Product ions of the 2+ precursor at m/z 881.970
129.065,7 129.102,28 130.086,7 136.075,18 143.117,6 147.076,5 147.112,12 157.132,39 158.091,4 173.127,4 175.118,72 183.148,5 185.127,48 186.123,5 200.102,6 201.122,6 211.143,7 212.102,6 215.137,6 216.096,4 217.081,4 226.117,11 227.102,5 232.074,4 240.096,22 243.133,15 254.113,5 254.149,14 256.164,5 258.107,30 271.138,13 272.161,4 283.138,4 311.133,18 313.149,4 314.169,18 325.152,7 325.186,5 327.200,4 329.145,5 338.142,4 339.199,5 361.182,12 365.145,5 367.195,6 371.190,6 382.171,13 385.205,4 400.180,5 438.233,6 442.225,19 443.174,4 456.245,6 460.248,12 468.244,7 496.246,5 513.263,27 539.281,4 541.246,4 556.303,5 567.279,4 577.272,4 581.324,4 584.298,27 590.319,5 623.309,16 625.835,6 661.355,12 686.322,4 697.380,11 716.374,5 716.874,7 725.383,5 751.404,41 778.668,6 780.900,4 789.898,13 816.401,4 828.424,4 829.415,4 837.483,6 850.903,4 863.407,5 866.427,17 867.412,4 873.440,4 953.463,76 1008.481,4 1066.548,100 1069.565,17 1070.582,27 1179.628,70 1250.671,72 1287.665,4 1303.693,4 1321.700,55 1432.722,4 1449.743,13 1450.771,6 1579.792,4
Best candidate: ALEQAAILSDKYVADR (firm, 99%)
PTMs: none | Elemental formula: C77H127N21O26 | Calculated monoisotopic mass: 1761.9261 Da | Backbone bonds with an ion: 13 of 15 | Protein: ATP-dependent clp protease ATP-binding subunit (clpC, A0A6B9XNB8) | Location: 380-395
Peak assignments: 175.118 [y1+] | 361.182 [y3+] | 460.248 [y4+] | 623.309 [y5+] | 751.404 [y6+] | 866.427 [y7+] | 953.463 [y8+] | 1066.548 [y9+] | 1179.628 [y10+] | 590.319 [y10++] | 1250.671 [y11+] | 625.835 [y11++] | 1321.700 [y12+] | 661.355 [y12++] | 1449.743 [y13+] | 725.383 [y13++] | 789.898 [y14++] | 185.127 [b2+] | 314.169 [b3+] | 442.225 [b4+] | 513.263 [b5+] | 584.298 [b6+] | 697.380 [b7+] | 1303.693 [b12+] | 158.091 [y1-NH3+] | 1432.722 [y13-NH3+] | 716.374 [y13-H2O++] | 716.874 [y13-NH3++] | 780.900 [y14-H2O++] | 567.279 [b6-NH3+] | 157.132 [a2+] | 556.303 [a6+] | 873.440 [precursor-NH3++] | 173.127 [internal LS-CO] | 200.102 [internal QA] | 201.122 [internal LS] | 215.137 [internal LE-CO] | 240.096 [internal EQ-H2O] | 243.133 [internal LE] | 256.164 [internal AAI] | 258.107 [internal EQ] | 271.138 [internal QAA] | 311.133 [internal EQA-H2O] | 329.145 [internal EQA] | 371.190 [internal LEQ] | 400.180 [internal EQAA] | 136.075 [imm(Y)]

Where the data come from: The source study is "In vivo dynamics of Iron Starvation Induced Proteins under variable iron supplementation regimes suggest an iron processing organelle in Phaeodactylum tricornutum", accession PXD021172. Origin (species): Phaeodactylum tricornutum. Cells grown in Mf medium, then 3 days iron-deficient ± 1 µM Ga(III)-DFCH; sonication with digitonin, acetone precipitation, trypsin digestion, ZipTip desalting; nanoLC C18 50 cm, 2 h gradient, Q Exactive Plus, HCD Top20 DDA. Recorded for this sample: material: cells. Enzyme used for proteolysis: trypsin. Measurements were performed with Q Exactive Plus as the instrument.